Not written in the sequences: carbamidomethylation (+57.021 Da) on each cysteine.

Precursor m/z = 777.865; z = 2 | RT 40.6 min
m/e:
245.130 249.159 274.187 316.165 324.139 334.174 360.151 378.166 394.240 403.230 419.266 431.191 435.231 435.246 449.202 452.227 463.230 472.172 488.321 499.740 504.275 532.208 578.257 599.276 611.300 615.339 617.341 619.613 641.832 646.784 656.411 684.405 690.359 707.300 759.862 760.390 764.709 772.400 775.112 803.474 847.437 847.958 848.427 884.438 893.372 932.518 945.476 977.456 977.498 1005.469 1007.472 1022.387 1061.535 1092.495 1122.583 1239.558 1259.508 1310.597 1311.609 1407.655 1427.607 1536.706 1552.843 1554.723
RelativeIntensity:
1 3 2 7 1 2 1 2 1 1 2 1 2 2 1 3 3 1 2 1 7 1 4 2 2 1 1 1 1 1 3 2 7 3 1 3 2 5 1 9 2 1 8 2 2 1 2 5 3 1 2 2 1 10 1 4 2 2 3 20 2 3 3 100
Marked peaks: y2 at 274.187, y3 at 403.230, y4 at 504.275, y5 at 690.359, y7 at 848.427, y8 at 977.456, y9 at 1092.495, y10 at 1239.558, y11 at 1310.597, y12 at 1407.655, b2 at 245.130, b3 at 316.165, b4 at 463.230, b5 at 578.257, b6 at 707.300, precursor at 1554.723, int(PAFD) at 431.191, y11 M+1 at 1311.609
Putative IDs:
1. FPAFDESAWTEVR (99%)
Modified residues: none
Formula: C72H99N17O22
Calculated monoisotopic mass: 1553.7151 Da
Bond coverage: 10 of 12
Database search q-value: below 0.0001
From protein: Dihydrofolate reductase (CCNA_02210, A0A0H3C9U0)
Location: 137-149
Precursor neutral mass: 1553.715 Da
Order not shown by the fragments: S7-A8, V12-R13

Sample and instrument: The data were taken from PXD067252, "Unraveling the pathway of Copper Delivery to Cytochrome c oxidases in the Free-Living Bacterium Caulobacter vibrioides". Source organism: Caulobacter vibrioides NA1000. Sample conditions: strain: NA1000; material: whole cells. Protein cleavage by trypsin. The instrument used was timsTOF Pro.